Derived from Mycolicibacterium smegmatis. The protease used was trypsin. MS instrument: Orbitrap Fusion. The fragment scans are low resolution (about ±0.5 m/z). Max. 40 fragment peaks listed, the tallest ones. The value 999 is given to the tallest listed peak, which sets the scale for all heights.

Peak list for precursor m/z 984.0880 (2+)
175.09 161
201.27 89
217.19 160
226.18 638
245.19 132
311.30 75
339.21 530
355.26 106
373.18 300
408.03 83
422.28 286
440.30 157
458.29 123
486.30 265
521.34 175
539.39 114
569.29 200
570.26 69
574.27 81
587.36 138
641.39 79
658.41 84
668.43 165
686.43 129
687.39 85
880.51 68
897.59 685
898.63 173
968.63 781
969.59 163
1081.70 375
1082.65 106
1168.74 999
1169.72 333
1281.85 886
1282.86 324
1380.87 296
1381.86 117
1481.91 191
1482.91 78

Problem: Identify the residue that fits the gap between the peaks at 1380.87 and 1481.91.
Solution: The separation is 101.04, consistent with threonine (T) at residue mass 101.05.

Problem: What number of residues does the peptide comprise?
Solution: Peptide length = 18 residues.

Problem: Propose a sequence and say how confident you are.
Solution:
1. FPQLTVLSIAPLLANTIR, almost certain

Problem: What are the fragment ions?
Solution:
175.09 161 y_1
201.27 89 ?
217.19 160 a_2
226.18 638 ?
245.19 132 b_2
311.30 75 ?
339.21 530 ?
355.26 106 b_3-H2O
373.18 300 b_3
408.03 83 ?
422.28 286 ?
440.30 157 ?
458.29 123 a_4
486.30 265 b_4
521.34 175 ?
539.39 114 ?
569.29 200 b_5-H2O
570.26 69 ?
574.27 81 y_5
587.36 138 b_5
641.39 79 y_12 2+
658.41 84 a_6
668.43 165 b_6-H2O
686.43 129 b_6
687.39 85 ?
880.51 68 y_8-NH3
897.59 685 y_8
898.63 173 y_8 iso1
968.63 781 y_9
969.59 163 y_9 iso1
1081.70 375 y_10
1082.65 106 y_10 iso1
1168.74 999 y_11
1169.72 333 y_11 iso1
1281.85 886 y_12
1282.86 324 y_12 iso1
1380.87 296 y_13
1381.86 117 y_13 iso1
1481.91 191 y_14
1482.91 78 y_14 iso1

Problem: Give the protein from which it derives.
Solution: Ribose-phosphate pyrophosphokinase (prs, I7FK71), residues 293 to 310.

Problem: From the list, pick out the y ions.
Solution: y1, y5, y8, y9, y10, y11, y12, y13 and y14.

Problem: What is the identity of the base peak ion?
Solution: The peak at m/z 1168.74 is the ion y_11, which here means the last 11 residues (SIAPLLANTIR), charge 1+.